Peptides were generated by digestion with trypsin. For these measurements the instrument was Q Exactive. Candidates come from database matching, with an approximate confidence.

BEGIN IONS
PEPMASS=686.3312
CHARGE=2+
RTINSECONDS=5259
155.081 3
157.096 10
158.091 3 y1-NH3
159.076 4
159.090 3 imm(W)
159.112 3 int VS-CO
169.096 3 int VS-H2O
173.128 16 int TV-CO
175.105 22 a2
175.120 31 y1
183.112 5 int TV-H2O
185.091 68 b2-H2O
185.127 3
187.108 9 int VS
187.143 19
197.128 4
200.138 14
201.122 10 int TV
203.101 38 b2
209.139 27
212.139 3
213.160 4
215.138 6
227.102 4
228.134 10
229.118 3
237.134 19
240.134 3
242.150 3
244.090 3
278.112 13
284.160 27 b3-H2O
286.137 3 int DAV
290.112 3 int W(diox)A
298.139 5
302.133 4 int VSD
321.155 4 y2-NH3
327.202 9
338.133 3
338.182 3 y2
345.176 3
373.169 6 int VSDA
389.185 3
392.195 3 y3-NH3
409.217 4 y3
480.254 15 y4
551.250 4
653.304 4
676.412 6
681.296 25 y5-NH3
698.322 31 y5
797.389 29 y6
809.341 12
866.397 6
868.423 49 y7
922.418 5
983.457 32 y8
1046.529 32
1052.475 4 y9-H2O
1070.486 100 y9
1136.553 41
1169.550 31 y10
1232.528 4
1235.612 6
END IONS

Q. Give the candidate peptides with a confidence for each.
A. TTVSDAVW(diox)AAYR (probable)

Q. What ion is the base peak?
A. m/z 1070.486: y9, the last 9 residues (SDAVWAAYR), charge 1+.

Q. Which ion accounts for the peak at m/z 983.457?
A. m/z 983.457: y8, the last 8 residues (DAVWAAYR), charge 1+.

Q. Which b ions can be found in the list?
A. b2.